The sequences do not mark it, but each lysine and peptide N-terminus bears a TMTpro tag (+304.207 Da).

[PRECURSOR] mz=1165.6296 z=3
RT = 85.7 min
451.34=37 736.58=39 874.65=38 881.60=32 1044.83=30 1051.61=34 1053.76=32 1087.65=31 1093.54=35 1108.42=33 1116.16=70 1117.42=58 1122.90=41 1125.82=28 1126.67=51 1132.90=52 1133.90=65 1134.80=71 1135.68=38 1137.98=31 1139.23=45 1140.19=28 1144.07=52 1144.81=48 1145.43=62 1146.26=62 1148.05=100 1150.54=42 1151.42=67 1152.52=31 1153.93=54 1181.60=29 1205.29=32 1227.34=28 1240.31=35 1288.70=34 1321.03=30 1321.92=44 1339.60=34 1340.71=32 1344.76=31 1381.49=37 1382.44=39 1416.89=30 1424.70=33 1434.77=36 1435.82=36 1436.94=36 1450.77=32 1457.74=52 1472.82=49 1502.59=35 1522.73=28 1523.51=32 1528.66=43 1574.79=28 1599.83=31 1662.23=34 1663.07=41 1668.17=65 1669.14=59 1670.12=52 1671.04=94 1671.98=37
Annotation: 451.34 -> y1+ +K; 1450.77 -> y11+; 1663.07 -> y13+ +DP; 1144.07 -> y19++; 1435.82 -> b12+; 1344.76 -> b24++; 1522.73 -> b28++; 1044.83 -> y8-H2O+; 1087.65 -> y18++ or b19-H2O++; 1436.94 -> b12+ 13C
Proposed peptide: GSVSASEQGTLNPTAQDPFQLSAPGVSLK
Match confidence: fair, 65%
Neutral mass: 3493.867 Da

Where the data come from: Species of origin: Homo sapiens. Sample conditions: strain: HEK293T; material: cultured cells; extract: AHA-labelled newly synthesized proteins, streptavidin enrichment. Digestion protease: trypsin. Peptides were fragmented with CID and the spectra were recorded on Orbitrap Fusion Lumos. MS2 resolution: low (0.5 m/z tolerance).